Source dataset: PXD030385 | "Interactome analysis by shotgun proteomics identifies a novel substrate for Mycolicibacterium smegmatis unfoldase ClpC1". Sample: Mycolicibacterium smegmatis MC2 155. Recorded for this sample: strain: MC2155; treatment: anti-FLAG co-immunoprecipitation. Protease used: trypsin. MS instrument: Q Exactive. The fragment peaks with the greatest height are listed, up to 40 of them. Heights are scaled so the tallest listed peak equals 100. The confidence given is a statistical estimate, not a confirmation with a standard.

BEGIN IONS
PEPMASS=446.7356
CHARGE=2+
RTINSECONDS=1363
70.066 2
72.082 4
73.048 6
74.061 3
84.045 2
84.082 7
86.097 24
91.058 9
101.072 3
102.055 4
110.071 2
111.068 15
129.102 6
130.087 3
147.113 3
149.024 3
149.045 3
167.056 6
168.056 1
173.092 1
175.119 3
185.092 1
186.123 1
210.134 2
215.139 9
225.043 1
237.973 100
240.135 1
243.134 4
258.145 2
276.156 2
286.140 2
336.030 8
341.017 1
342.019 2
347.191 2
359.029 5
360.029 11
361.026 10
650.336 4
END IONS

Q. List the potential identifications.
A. LETTTAEK, very strong

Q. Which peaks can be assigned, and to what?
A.
- 86.097: imm L/I
- 215.139: a2
- 84.082: imm K-NH3
- 129.102: y1-H2O
- 243.134: b2
- 650.336: y6
- 102.055: imm E
- 147.113: y1
- 74.061: imm T
- 130.087: y1-NH3
- 84.045: imm E-H2O
- 258.145: y2-H2O
- 347.191: y3
- 276.156: y2

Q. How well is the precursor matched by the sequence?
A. The calculated value is m/z 446.7347, and the resulting error is +1.9 ppm.

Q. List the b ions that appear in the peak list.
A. b2.

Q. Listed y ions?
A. y1, y2, y3 and y6.

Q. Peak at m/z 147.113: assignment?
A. For m/z 147.113, the assignment is y1: the last residue (K), charge 1+.